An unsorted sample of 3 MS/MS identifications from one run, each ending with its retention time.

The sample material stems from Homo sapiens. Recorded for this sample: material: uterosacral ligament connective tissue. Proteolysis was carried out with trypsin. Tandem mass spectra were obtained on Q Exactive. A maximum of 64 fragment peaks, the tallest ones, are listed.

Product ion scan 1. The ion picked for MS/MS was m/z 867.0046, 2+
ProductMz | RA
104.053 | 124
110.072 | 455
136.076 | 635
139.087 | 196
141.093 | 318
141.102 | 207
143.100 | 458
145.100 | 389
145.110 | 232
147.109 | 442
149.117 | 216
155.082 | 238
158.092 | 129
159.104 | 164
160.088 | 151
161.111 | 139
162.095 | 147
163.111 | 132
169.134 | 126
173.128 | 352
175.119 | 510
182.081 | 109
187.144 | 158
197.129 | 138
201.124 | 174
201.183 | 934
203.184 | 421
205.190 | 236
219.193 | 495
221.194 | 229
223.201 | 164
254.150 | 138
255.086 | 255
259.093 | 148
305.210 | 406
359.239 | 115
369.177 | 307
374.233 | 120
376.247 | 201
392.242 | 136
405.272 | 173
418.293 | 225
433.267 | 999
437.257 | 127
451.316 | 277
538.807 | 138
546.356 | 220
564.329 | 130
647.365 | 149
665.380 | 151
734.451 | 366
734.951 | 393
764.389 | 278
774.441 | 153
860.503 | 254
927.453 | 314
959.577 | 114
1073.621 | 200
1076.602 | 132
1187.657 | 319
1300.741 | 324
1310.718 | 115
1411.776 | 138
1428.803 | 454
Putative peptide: (+304.21)-QINNVSAMLVLAR 99%
Assignments:
m/z 175.119: y1
m/z 359.239: y3
m/z 860.503: y8
m/z 959.577: y9
m/z 1073.621: y10
m/z 1187.657: y11
m/z 1300.741: y12
m/z 433.267: b1
m/z 546.356: b2
m/z 774.441: b4
m/z 158.092: y1-NH3
m/z 405.272: a1
m/z 104.053: immonium M
Recorded at 62.3 min

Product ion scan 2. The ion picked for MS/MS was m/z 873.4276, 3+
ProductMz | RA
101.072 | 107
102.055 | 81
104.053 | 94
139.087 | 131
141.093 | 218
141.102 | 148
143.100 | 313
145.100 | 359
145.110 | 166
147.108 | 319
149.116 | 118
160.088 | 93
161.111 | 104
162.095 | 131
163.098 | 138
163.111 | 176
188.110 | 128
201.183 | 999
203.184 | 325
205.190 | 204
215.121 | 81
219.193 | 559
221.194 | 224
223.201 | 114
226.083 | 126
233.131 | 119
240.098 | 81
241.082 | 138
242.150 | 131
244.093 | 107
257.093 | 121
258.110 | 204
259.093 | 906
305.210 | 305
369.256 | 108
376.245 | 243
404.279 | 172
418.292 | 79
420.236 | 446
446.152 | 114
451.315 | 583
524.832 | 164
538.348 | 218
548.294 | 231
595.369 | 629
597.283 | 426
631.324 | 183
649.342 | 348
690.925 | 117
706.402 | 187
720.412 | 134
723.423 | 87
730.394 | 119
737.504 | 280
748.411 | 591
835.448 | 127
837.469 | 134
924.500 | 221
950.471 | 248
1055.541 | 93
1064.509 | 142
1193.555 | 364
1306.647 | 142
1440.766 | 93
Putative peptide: (+304.21)-DQTVSDNELQEMSNQGSK(+304.21) 99%
Assignments:
m/z 451.315: y1
m/z 538.348: y2
m/z 595.369: y3
m/z 723.423: y4
m/z 837.469: y5
m/z 924.500: y6
m/z 1055.541: y7
m/z 420.236: b1
m/z 548.294: b2
m/z 649.342: b3
m/z 748.411: b4
m/z 835.448: b5
m/z 950.471: b6
m/z 1064.509: b7
m/z 1193.555: b8
m/z 1306.647: b9
m/z 706.402: y4-NH3
m/z 730.394: b4-H2O
m/z 720.412: a4
m/z 446.152: internal SDNE
m/z 101.072: immonium Q
m/z 102.055: immonium E
m/z 104.053: immonium M
m/z 305.210: tag ion
Recorded at 36.9 min

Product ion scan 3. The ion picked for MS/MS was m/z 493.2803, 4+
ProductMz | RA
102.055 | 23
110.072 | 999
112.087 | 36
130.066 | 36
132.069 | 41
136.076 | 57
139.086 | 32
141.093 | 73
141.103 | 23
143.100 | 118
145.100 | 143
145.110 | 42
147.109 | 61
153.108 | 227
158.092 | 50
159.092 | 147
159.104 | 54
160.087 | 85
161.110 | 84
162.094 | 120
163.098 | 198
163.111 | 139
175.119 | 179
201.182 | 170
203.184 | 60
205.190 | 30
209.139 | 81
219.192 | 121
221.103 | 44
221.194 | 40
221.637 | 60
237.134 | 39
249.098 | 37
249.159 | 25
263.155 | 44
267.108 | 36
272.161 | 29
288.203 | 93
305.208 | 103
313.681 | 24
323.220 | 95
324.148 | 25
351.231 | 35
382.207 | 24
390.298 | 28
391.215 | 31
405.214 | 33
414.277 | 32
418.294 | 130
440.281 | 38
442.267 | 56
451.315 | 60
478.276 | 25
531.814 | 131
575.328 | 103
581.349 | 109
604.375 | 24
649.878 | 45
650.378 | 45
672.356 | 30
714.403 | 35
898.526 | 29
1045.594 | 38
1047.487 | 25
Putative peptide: (+304.21)-HTEHVFALRPVGFR 99%
Assignments:
m/z 175.119: y1
m/z 478.276: y4
m/z 575.328: y5
m/z 531.814: y9^2
m/z 581.349: y10^2
m/z 649.878: y11^2
m/z 714.403: y12^2
m/z 442.267: b1
m/z 221.637: b1^2
m/z 272.161: b2^2
m/z 672.356: b3
m/z 405.214: b4^2
m/z 158.092: y1-NH3
m/z 898.526: y8-NH3
m/z 1045.594: y9-NH3
m/z 263.155: b2-H2O^2
m/z 414.277: a1
m/z 102.055: immonium E
m/z 110.072: immonium H
m/z 112.087: immonium R-NH3
m/z 650.378: y11^2 M+1
Recorded at 42.0 min